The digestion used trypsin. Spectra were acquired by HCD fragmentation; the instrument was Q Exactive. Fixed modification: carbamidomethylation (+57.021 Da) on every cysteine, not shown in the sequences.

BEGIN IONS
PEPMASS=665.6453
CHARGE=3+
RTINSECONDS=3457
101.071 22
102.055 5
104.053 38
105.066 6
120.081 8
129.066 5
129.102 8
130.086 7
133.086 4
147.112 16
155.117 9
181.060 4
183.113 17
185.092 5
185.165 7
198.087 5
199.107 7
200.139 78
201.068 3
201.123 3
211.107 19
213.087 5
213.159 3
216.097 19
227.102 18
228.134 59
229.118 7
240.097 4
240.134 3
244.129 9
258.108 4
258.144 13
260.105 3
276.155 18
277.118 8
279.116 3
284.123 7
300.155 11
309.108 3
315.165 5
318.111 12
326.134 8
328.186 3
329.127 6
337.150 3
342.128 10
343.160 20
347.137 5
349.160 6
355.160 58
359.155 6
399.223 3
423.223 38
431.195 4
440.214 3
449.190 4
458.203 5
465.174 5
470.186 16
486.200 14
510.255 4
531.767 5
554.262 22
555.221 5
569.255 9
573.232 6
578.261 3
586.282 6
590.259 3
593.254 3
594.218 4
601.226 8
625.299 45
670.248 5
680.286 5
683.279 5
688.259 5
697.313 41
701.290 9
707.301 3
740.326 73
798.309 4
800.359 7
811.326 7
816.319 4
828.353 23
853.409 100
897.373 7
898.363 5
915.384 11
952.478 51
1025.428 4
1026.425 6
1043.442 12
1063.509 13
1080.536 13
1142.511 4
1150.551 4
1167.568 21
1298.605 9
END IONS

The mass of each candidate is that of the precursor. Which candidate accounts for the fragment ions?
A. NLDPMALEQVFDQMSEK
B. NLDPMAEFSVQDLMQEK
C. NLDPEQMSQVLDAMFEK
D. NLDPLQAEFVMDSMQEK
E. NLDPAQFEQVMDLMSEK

Answer: C

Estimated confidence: very high
Fragment ions:
147.112  y1
276.155  y2
423.223  y3
554.262  y4
625.299  y5
740.326  y6
853.409  y7
952.478  y8
1080.536  y9
1167.568  y10
1298.605  y11
228.134  b2
343.160  b3
440.214  b4
569.255  b5
697.313  b6
828.353  b7
915.384  b8
1043.442  b9
1142.511  b10
129.102  y1-H2O
130.086  y1-NH3
258.144  y2-H2O
1063.509  y9-NH3
531.767  y9-H2O 2+
1150.551  y10-NH3
211.107  b2-NH3
326.134  b3-NH3
680.286  b6-NH3
811.326  b7-NH3
897.373  b8-H2O
898.363  b8-NH3
1025.428  b9-H2O
1026.425  b9-NH3
200.139  a2
315.165  a3
800.359  a7
185.092  internal-DP-CO
185.165  internal-VL-CO
198.087  internal-SQ-H2O
199.107  internal-PE-CO
201.123  internal-LD-CO
213.087  internal-DP
213.159  internal-VL
216.097  internal-SQ
227.102  internal-PE
229.118  internal-LD
240.097  internal-EQ-H2O
258.108  internal-EQ
260.105  internal-QM
277.118  internal-FE
279.116  internal-MF
300.155  internal-LDA
318.111  internal-DAM
328.186  internal-VLD
329.127  internal-QMS-H2O
337.150  internal-PEQ-H2O
342.128  internal-DPE
347.137  internal-QMS
355.160  internal-PEQ
399.223  internal-VLDA
431.195  internal-LDAM
470.186  internal-DPEQ
486.200  internal-PEQM
573.232  internal-PEQMS
701.290  internal-PEQMSQ
101.071  imm Q
102.055  imm E
104.053  imm M
120.081  imm F